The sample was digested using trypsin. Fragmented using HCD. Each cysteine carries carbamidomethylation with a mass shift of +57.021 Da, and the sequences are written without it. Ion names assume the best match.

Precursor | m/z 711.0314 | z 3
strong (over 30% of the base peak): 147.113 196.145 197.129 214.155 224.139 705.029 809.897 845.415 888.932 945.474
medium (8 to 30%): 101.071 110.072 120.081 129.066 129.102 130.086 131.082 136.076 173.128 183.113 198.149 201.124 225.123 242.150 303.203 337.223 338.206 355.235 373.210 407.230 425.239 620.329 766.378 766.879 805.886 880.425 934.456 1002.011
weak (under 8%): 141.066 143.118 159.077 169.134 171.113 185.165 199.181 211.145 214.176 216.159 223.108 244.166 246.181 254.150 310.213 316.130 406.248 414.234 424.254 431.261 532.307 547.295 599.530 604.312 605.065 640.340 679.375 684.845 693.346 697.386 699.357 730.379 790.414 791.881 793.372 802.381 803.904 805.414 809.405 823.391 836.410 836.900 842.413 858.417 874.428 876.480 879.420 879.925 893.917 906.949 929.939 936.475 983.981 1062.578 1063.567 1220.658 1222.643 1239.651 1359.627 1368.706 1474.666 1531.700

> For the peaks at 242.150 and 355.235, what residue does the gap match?
Taking the difference yields 113.085, in agreement with leucine or isoleucine (L/I), residue mass 113.084.

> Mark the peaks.
147.113  y1 +K
246.181  y2 +V
303.203  y3 +G
431.261  y4 +Q
532.307  y5 +T
679.375  y6 +F
1239.651  y10
620.329  y10(2+)
1368.706  y11 +E
684.845  y11(2+)
766.378  y12(2+) +Y
809.897  y13(2+) +S
845.415  y14(2+) +A
888.932  y15(2+) +S
945.474  y16(2+) +L
1002.011  y17(2+) +L
242.150  b2 +QL
355.235  b3 +L
129.102  y1-18
130.086  y1-17
414.234  y4-17
790.414  y7-18
836.410  y14-18(2+)
836.900  y14-17(2+)
879.925  y15-18(2+)
880.425  y15-17(2+)
936.475  y16-18(2+)
224.139  b2-18
225.123  b2-17
337.223  b3-18
338.206  b3-17
424.254  b4-18
425.239  b4-17
874.428  b8-18
791.881  b13-17(2+)
842.413  b14-17(2+)
934.456  b16-18(2+)
983.981  b17-18(2+)
101.071  a1
214.155  a2
705.029  prec-18(3+)
131.082  int SA-28
141.066  int SA-18
159.077  int SA
173.128  int LS-28
183.113  int LS-18
201.124  int LS
120.081  immonium F
136.076  immonium Y
766.879  y12(2+) isotope

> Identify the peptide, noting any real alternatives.
QLLSASYEFQREFTQGVK (99%)

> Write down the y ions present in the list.
y1, y2, y3, y4, y5, y6, y10, y11, y12, y13, y14, y15, y16 and y17.